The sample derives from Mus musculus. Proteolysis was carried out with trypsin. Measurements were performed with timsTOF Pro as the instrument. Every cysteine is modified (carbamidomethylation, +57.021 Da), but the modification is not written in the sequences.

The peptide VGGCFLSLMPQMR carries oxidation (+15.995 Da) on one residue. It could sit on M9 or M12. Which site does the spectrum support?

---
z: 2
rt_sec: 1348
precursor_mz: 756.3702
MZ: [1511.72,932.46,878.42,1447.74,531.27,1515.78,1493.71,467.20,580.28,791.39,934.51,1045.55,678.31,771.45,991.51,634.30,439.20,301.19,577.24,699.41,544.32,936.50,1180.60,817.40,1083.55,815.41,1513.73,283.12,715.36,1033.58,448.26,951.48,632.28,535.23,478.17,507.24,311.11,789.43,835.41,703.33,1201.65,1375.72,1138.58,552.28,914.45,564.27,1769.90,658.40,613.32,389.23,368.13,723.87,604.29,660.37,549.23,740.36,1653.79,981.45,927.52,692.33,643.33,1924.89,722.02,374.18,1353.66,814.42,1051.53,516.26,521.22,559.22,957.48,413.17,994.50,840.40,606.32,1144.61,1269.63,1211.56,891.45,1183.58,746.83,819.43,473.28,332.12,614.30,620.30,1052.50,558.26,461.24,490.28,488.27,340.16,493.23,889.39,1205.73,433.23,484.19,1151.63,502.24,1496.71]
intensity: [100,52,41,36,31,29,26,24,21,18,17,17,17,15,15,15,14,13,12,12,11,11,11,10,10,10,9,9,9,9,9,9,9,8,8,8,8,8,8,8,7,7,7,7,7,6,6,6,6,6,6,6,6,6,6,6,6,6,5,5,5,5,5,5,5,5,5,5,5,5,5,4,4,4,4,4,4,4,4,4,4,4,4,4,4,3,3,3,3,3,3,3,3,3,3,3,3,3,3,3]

The site turns out to be M9: VGGCFLSLM(ox)PQMR. It is M9, and not M12, that fits y4 at 531.27 and b9 at 981.45.

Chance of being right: 0.90
Assignments:
y4 531.27
y5 678.31
y6 791.39
y7 878.42
y8 991.51
y9 1138.58
b5 521.22
b6 634.30
b9 981.45
y7-64 814.42
b7-18 703.33
a5 493.23
precursor 1511.72